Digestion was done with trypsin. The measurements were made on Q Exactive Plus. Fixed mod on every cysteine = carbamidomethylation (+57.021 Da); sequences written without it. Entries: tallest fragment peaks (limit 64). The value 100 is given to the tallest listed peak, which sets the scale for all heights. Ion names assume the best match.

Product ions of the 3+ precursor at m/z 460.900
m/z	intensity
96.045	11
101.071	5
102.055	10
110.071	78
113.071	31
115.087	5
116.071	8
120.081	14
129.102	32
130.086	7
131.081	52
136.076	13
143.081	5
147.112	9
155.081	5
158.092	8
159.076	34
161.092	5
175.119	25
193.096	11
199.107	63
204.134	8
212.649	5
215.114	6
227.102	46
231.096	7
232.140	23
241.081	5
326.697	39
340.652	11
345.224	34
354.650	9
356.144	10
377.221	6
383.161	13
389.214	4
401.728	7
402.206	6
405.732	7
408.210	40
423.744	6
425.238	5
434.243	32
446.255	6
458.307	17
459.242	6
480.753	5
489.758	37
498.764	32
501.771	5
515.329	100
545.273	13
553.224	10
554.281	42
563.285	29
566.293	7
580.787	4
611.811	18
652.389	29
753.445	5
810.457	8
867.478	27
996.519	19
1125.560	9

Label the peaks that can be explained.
{"y1": 175.12, "y2": 232.14, "y3": 345.22, "y4": 458.31, "y5": 515.33, "y6": 652.39, "y6(2+)": 326.70, "y7(2+)": 377.22, "y8": 810.46, "y8(2+)": 405.73, "y9": 867.48, "y9(2+)": 434.24, "y10": 996.52, "y10(2+)": 498.76, "y11": 1125.56, "y11(2+)": 563.29, "y12(2+)": 611.81, "y12(3+)": 408.21, "b2": 159.08, "y1-NH3": 158.09, "y2-NH3": 215.11, "y9-H2O(2+)": 425.24, "y10-H2O(2+)": 489.76, "y11-H2O(2+)": 554.28, "b6-H2O": 553.22, "a2": 131.08, "int TP": 199.11, "int PE": 227.10, "int PEE": 356.14, "imm. E": 102.06, "imm. H": 110.07}

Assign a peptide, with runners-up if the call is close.
GTPEEGGTHGIIGR (confidence 0.99)